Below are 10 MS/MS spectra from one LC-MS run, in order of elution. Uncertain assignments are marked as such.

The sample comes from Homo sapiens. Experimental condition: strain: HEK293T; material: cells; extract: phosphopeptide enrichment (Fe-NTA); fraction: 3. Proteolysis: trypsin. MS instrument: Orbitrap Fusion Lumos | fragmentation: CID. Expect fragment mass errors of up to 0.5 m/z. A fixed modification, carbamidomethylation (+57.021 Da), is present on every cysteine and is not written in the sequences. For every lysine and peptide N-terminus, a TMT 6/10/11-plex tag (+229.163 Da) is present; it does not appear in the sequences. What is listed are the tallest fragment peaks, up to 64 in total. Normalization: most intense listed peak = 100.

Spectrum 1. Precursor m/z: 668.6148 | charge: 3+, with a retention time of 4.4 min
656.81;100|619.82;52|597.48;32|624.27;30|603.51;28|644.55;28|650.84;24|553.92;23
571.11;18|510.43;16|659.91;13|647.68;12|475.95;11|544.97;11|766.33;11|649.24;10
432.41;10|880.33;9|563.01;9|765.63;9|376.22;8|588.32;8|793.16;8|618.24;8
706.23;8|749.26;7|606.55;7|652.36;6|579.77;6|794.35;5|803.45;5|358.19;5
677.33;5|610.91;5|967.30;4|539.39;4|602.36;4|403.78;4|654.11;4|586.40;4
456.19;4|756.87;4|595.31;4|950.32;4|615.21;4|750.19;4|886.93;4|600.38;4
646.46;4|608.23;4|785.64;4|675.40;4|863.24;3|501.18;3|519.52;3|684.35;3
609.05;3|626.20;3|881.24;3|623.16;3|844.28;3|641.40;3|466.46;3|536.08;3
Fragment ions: [(358.19, "y4-H2O"), (376.22, "y4"), (510.43, "b9-H2O++"), (539.39, "y5"), (553.92, "b10-H2O++"), (563.01, "b10++"), (571.11, "y11++"), (586.40, "b4"), (597.48, "b11-H2O++"), (608.23, "y6-H3PO4"), (706.23, "y6"), (749.26, "b5"), (750.19, "b5 13C"), (793.16, "y7"), (880.33, "y8"), (881.24, "y8 13C"), (967.30, "y9")]
Peptide call: NQGGYGGSSSSSS(+79.97)YGSGR
Confidence: weak
Not ruled out: NQGGYGGSSSSS(+79.97)SYGSGR (very weak); NQGGYGGSSSS(+79.97)SSYGSGR (very weak); NQGGYGGSSS(+79.97)SSSYGSGR (very weak)
These differ only in where the modification sits.

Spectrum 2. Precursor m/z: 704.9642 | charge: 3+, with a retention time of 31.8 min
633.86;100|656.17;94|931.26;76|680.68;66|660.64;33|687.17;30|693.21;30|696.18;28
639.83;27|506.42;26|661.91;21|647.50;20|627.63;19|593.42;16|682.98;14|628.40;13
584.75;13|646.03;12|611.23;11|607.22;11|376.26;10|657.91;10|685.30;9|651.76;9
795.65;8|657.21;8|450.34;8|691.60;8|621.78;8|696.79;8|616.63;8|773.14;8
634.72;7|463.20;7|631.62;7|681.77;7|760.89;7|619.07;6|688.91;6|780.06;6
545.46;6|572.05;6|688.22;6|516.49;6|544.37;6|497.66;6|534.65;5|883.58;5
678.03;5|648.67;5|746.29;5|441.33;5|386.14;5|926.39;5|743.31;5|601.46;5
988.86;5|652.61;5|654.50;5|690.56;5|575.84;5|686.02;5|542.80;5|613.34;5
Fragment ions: [(450.34, "b2-H2O or b7-H3PO4++"), (506.42, "y4"), (584.75, "b9++"), (593.42, "y5"), (619.07, "b10-H3PO4++"), (647.50, "b11-H3PO4++"), (656.17, "b4"), (657.21, "b4 13C"), (680.68, "y13-H3PO4++"), (686.02, "y12++"), (696.18, "b11++"), (760.89, "b12++"), (780.06, "y14++"), (795.65, "b13-H2O++")]
Peptide call: THSTSSS(+79.97)LGS(+79.97)GESPFSR
Confidence: very weak
Not ruled out: THSTSS(+79.97)SLGS(+79.97)GESPFSR (very weak); THSTSSSLGS(+79.97)GES(+79.97)PFSR (very weak); THSTSSS(+79.97)LGSGES(+79.97)PFSR (very weak)
These differ only in where the modification sits.

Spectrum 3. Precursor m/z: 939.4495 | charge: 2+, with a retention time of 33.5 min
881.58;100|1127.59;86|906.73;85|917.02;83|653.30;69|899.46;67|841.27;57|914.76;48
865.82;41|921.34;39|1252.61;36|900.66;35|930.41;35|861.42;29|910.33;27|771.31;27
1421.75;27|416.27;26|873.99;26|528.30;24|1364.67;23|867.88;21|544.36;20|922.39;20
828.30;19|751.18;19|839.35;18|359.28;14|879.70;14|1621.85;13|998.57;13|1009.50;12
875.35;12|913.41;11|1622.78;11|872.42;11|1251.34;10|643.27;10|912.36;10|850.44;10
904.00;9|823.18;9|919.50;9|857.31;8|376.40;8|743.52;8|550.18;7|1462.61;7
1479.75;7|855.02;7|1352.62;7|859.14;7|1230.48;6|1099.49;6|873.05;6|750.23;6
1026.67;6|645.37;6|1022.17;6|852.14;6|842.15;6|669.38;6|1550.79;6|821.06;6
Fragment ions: [(359.28, "y3"), (416.27, "b2"), (643.27, "b4"), (653.30, "y6-H3PO4"), (743.52, "a5"), (751.18, "y6"), (771.31, "b5"), (828.30, "b6"), (839.35, "y8-H3PO4"), (913.41, "a7"), (930.41, "parent-H2O++"), (998.57, "b8"), (1009.50, "y10-H3PO4"), (1099.49, "a9"), (1127.59, "b9"), (1352.62, "b11"), (1364.67, "y13-H3PO4"), (1421.75, "b12-H3PO4"), (1462.61, "y13"), (1479.75, "y14-H3PO4")]
Peptide call: ADLNQGIGEPQS(+79.97)PSR
Confidence: very strong
Molecular formula: C72[13C]4H126N22[15N]O30P; Organism: Homo sapiens

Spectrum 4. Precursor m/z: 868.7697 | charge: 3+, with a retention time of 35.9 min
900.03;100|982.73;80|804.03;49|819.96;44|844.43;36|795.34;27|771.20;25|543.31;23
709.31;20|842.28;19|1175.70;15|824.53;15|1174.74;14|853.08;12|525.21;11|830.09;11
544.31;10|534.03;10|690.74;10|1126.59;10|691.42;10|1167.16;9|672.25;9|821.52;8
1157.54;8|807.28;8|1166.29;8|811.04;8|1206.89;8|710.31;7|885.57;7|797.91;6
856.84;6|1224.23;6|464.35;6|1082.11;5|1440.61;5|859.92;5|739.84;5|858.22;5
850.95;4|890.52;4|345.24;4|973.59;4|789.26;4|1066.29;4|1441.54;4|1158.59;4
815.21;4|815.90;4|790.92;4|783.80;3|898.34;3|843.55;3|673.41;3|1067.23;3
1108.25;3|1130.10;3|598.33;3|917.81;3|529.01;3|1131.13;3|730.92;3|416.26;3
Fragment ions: [(345.24, "b1"), (416.26, "b2"), (525.21, "y5-H2O"), (534.03, "y8-H3PO4++"), (543.31, "y5"), (598.33, "y9-H3PO4++"), (672.25, "b4"), (673.41, "b4 13C"), (690.74, "y11-H3PO4++"), (709.31, "y7-H3PO4"), (739.84, "y11++"), (771.20, "b5"), (789.26, "y7-H2O"), (795.34, "y12-H2O++"), (804.03, "y13-H3PO4++ or y12++"), (807.28, "y7"), (853.08, "y13++"), (982.73, "b14-H3PO4++"), (1126.59, "b8"), (1157.54, "b17-NH3++ or b17-H2O++"), (1166.29, "b17++"), (1440.61, "b11"), (1441.54, "b11 13C")]
Peptide call: DAQQVEPEGQEKPS(+79.97)PATVR
Confidence: very strong
Molecular formula: C102[13C]8H181N28[15N]2O40P; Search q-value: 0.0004; Organism: Homo sapiens

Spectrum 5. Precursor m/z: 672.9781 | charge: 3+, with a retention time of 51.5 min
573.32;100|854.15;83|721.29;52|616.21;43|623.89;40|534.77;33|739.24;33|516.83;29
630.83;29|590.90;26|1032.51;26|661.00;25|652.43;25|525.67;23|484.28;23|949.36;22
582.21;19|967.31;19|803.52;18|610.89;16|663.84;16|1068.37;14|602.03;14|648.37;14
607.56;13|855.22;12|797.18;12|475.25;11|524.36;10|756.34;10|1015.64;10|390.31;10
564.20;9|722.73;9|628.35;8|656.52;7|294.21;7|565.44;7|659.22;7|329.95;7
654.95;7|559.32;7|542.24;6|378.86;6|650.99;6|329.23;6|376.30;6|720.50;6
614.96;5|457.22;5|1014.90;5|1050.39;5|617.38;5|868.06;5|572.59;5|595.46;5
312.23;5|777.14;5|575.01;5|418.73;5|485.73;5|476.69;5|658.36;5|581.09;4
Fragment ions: [(457.22, "b3-H2O"), (476.69, "b8-H3PO4++"), (484.28, "y8++"), (485.73, "y9-H3PO4++"), (516.83, "b8-H2O++"), (525.67, "b8++ or y9-H2O++"), (534.77, "y9++"), (542.24, "y10-H3PO4++"), (573.32, "b9-H2O++"), (582.21, "b9++ or y10-H2O++"), (610.89, "b10++"), (616.21, "y5"), (617.38, "y5 13C"), (630.83, "y11-H2O++"), (652.43, "b11-H3PO4++"), (721.29, "b5-H2O"), (722.73, "y13-H3PO4++"), (739.24, "b5"), (756.34, "y7-H3PO4"), (797.18, "y6"), (854.15, "y7"), (855.22, "y7 13C"), (949.36, "b7"), (967.31, "y8"), (1050.39, "b8"), (1068.37, "y9")]
Peptide call: ASSPS(+79.97)PLTIGT(+79.97)PESQR
Confidence: weak
Not ruled out: ASS(+79.97)PSPLTIGT(+79.97)PESQR (weak); AS(+79.97)SPSPLTIGT(+79.97)PESQR (very weak)
These differ only in where the modification sits.
Organism: Homo sapiens

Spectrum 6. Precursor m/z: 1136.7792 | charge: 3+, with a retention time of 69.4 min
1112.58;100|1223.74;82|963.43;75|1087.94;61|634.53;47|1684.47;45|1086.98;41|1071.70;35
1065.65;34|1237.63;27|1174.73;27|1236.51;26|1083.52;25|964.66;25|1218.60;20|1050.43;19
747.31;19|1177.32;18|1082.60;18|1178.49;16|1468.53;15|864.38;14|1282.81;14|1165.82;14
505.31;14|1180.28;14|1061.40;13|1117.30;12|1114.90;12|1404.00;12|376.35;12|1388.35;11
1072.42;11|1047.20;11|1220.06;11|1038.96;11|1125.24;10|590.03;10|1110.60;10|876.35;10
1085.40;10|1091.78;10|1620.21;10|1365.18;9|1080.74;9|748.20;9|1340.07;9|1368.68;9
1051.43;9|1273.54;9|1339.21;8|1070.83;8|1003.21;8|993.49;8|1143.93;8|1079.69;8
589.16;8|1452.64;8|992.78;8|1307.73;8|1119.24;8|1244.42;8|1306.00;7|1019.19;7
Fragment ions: [(376.35, "y1"), (505.31, "y2"), (634.53, "y3"), (747.31, "y4"), (748.20, "y4 13C"), (864.38, "b5"), (876.35, "y5"), (963.43, "b6"), (1003.21, "y14++"), (1050.43, "b7"), (1051.43, "b7 13C"), (1071.70, "b15-H2O++"), (1080.74, "b15++"), (1086.98, "y15++"), (1180.28, "y16++"), (1223.74, "y17++"), (1236.51, "b8"), (1306.00, "y19-H3PO4++"), (1339.21, "b20-H3PO4++"), (1388.35, "b20++"), (1404.00, "b21-H3PO4++"), (1452.64, "b21++")]
Peptide call: NQDNYVSWS(+79.97)DS(+79.97)EDDDEDEEIEEK
Confidence: strong
Molecular formula: C129[13C]8H202N30[15N]2O65P2; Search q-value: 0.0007; Organism: Homo sapiens

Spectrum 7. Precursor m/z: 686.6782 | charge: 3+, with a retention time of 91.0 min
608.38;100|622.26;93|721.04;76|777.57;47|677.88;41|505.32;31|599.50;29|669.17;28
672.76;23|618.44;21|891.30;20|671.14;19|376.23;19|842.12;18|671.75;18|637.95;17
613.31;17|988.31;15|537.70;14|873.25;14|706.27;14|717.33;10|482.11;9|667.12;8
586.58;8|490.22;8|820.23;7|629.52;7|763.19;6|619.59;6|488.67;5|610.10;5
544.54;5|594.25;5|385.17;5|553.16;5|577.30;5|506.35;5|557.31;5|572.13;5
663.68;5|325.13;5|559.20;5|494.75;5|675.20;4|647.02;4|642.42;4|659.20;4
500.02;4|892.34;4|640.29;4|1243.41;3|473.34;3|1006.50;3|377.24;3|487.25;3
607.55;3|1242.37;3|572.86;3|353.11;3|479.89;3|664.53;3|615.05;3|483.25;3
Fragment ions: [(376.23, "y1"), (377.24, "y1 13C"), (473.34, "y6++"), (487.25, "y2-H2O"), (505.32, "y2"), (506.35, "y2 13C"), (557.31, "b7++"), (572.86, "b8-H3PO4++"), (618.44, "y3"), (619.59, "y3 13C"), (669.17, "y9-H2O++ or y9-NH3++"), (671.14, "b9++"), (677.88, "y9++"), (717.33, "y4"), (721.04, "b10++"), (777.57, "b11++"), (842.12, "b12++ or y12-NH3++"), (1242.37, "b8")]
Peptide call: EETDT(+79.97)DLEVVLEK
Confidence: weak
Not ruled out: EET(+79.97)DTDLEVVLEK (weak)
These differ only in where the modification sits.
Organism: Homo sapiens

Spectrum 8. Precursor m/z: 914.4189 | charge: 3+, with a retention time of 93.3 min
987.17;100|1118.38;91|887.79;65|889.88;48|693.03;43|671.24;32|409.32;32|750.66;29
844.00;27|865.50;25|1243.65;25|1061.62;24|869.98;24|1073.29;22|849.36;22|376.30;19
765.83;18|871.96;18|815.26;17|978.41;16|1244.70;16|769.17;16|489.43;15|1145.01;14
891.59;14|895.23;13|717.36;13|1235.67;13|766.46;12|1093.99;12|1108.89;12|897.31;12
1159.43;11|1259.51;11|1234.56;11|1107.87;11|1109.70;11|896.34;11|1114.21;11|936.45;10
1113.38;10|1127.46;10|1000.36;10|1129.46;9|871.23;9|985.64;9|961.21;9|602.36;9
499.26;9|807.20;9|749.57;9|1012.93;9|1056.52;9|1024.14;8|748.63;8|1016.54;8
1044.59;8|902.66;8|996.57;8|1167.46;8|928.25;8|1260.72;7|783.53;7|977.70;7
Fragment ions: [(409.32, "y3"), (499.26, "b3-H3PO4"), (671.24, "b5-H3PO4"), (693.03, "y11++"), (748.63, "b12-H2O++"), (750.66, "y12++"), (769.17, "b5"), (815.26, "y13++ or b13++"), (928.25, "b15++"), (987.17, "y17++"), (1073.29, "y19++"), (1113.38, "b9 or y9"), (1118.38, "b19-H3PO4++"), (1167.46, "b19++")]
Peptide call: AES(+79.97)GDSLGSEDRDLLYSIDAYR
Confidence: very strong
Molecular formula: C110[13C]4H179N29[15N]O46P; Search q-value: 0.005; Organism: Homo sapiens

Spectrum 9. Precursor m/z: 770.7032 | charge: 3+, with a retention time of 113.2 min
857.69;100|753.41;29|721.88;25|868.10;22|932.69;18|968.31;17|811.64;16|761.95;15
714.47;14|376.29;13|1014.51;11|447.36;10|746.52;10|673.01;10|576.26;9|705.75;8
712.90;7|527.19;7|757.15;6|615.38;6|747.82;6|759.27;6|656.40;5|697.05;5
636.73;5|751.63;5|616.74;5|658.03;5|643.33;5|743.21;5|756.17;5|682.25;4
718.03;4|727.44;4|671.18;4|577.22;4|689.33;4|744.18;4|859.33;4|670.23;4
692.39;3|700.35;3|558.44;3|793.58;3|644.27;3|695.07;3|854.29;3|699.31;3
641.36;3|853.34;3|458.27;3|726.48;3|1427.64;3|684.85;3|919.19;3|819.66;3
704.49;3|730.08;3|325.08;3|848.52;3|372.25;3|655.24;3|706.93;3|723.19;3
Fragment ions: [(376.29, "y1"), (447.36, "y2"), (558.44, "y3-H2O"), (576.26, "y3"), (577.22, "y3 13C"), (689.33, "y4"), (811.64, "b11++"), (868.10, "b12++"), (919.19, "b14-H3PO4++"), (932.69, "b13++"), (968.31, "b14++")]
Peptide call: MTST(+79.97)PET(+79.97)LLEEIEAK
Confidence: very weak
Not ruled out: MTS(+79.97)TPET(+79.97)LLEEIEAK (very weak); MTS(+79.97)T(+79.97)PETLLEEIEAK (very weak); MT(+79.97)STPET(+79.97)LLEEIEAK (very weak)
These differ only in where the modification sits.

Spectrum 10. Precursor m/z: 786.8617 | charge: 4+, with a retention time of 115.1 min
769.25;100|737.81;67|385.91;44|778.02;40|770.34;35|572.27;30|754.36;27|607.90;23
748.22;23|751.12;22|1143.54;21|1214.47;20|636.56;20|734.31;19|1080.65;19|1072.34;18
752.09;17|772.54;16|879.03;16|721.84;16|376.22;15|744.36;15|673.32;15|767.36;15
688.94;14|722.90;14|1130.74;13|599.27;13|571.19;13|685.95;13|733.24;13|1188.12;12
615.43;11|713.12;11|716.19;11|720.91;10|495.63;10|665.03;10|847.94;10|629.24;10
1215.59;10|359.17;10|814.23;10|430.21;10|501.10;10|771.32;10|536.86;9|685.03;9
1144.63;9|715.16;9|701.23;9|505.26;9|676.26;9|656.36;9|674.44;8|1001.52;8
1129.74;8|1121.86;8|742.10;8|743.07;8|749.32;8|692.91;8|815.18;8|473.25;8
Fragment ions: [(376.22, "y1"), (505.26, "y2"), (629.24, "b5-H2O"), (734.31, "b6"), (879.03, "y12++"), (1080.65, "b17++")]
Peptide call: GSGDTSNFDDYEEEDIRVSIT(+79.97)EK
Confidence: moderate
Not ruled out: GSGDTSNFDDYEEEDIRVS(+79.97)ITEK (very weak)
These differ only in where the modification sits.
Organism: Homo sapiens